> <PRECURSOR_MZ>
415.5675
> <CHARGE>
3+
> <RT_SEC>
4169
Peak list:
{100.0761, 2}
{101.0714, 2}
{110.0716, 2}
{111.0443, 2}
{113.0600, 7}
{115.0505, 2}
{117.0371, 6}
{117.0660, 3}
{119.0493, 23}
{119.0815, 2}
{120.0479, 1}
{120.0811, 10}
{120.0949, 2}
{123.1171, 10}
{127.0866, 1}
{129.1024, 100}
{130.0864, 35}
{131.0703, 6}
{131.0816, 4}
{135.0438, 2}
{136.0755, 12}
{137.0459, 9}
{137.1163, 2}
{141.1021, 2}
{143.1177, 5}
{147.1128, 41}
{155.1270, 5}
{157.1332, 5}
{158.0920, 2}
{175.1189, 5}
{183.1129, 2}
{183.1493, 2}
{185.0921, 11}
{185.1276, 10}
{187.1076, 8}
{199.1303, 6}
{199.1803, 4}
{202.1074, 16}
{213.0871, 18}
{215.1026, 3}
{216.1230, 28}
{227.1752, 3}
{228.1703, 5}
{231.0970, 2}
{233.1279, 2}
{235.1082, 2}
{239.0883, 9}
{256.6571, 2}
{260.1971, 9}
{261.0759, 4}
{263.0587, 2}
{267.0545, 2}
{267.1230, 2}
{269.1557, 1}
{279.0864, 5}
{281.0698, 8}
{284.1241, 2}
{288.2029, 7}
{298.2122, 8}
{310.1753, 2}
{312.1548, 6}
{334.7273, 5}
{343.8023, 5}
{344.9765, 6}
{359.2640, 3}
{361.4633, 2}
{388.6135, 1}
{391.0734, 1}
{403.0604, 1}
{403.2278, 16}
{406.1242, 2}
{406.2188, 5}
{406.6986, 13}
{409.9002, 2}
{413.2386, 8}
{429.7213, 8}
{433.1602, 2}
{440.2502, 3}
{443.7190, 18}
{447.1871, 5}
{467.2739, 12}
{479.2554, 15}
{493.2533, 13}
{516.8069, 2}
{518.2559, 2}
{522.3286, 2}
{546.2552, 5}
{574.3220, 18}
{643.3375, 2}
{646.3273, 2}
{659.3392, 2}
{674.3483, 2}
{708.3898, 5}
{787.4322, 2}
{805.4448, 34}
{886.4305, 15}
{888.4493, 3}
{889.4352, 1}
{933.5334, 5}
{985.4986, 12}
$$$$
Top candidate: PDVKPGEYVIK, 99%
Calculated mass: 1243.6812 Da
Intensity explained: 54%
Cleavages seen: 9 of 10
Neutral mass: 1243.681 Da
Peak assignments: y1-H2O 129.10; y1-NH3 130.09; Imm-Y 136.08; y1 147.11; a2 185.09; b2 213.09; y2 260.20; b5^2+ 269.16; int. PGE 284.12; b3 312.15; y3 359.26; y7^2+ 403.23; b4 440.25; b8^2+ 443.72; int. PGEY 447.19; y8^2+ 467.27; b9^2+ 493.25; y9^2+ 516.81; y4 522.33; int. PGEYV 546.26; y10^2+ 574.32; int. PGEYVI 659.34; y6 708.39; y7-H2O 787.43; y7 805.44; b8 886.43; y8 933.53; b9 985.50

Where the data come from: Sample origin: Homo sapiens. Experimental condition: material: cells; strain: 143B.TK- and its rho0 derivative (mixed); method: SILAC labelling, Q Exactive; silac mix: rho0 cells versus parental 143B.TK- cells. Fragmentation = HCD.